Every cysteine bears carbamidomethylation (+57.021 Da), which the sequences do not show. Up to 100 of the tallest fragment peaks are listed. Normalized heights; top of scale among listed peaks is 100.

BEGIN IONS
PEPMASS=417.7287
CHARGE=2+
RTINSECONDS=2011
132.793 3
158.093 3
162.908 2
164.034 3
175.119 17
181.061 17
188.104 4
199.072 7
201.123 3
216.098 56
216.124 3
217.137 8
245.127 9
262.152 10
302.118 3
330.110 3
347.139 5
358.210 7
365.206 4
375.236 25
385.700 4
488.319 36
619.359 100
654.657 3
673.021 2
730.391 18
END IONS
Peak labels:
175.119  y1 +R
262.152  y2 +S
375.236  y3 +L
488.319  y4 +L
619.359  y5 +M
216.098  b2 +SQ
347.139  b3 +M
158.093  y1-NH3
245.127  y2-NH3
358.210  y3-NH3
730.391  y6-NH3
365.206  y6-H2O^2
199.072  b2-NH3
330.110  b3-NH3
188.104  a2
201.123  LS internal
What it could be:
* SQMLLSR [confident, 99%]
Mods: none
Elemental formula: C34H63N11O11S
Monoisotopic mass: 833.4429 Da
Mass error: -0.1 ppm
Explained intensity: 86%
Bond coverage: 5 of 6
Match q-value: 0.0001
Species: Homo sapiens

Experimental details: The origin of the sample is Homo sapiens. Recorded for this sample: material: laser-microdissected kidney biopsy tissue (FFPE); clinical group: idiopathic nephrotic syndrome. The sample was digested using trypsin. Precursors were fragmented using HCD; instrument: Orbitrap Exploris 480.